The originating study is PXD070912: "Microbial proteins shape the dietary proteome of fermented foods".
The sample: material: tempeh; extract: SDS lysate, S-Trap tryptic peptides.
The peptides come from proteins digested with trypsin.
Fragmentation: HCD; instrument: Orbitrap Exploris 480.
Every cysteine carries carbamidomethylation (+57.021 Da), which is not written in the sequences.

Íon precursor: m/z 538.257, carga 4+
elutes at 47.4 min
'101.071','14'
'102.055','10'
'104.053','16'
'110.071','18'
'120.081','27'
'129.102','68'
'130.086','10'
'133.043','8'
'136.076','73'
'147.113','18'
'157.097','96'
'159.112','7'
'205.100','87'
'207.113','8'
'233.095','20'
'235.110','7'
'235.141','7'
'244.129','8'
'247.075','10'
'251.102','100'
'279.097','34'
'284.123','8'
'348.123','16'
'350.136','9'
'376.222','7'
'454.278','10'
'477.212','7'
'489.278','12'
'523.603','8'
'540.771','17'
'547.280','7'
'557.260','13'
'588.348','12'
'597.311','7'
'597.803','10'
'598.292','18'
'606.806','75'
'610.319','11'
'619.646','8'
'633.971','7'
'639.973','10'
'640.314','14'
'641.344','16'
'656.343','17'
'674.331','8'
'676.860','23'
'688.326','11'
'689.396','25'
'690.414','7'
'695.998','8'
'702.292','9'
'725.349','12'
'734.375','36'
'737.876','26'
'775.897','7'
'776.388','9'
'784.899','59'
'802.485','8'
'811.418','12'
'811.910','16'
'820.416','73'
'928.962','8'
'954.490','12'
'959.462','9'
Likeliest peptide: TMDYATDAAQKTKDYATQK, 0.99
Modified residues: none; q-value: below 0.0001; Measured neutral mass: 2148.999 Da; Residues whose order the peaks leave open: T1-M2, A9-K11, T12-K13, Y15-A16, T17-Q18
Annotated peaks: 101.071 [imm Q], 104.053 [imm M], 129.102 [y1-H2O], 130.086 [y1-NH3], 136.076 [imm Y], 147.113 [y1], 205.100 [a2], 207.113 [int. YA-CO], 233.095 [b2], 235.110 [int. YA], 244.129 [int. KD], 247.075 [int. MD], 251.102 [int. DY-CO], 279.097 [int. DY], 348.123 [b3], 350.136 [int. DYA], 376.222 [y3], 523.603 [y14+++], 547.280 [y15+++], 597.311 [y10-NH3++], 610.319 [y5], 639.973 [y17+++], 640.314 [y17+++ isotope], 641.344 [y11++], 676.860 [y12++], 725.349 [y6], 734.375 [y13++], 775.897 [y14-H2O++], 776.388 [y14-NH3++], 784.899 [y14++], 811.418 [y15-H2O++], 811.910 [y15-NH3++], 820.416 [y15++], 954.490 [y8], 959.462 [y17++]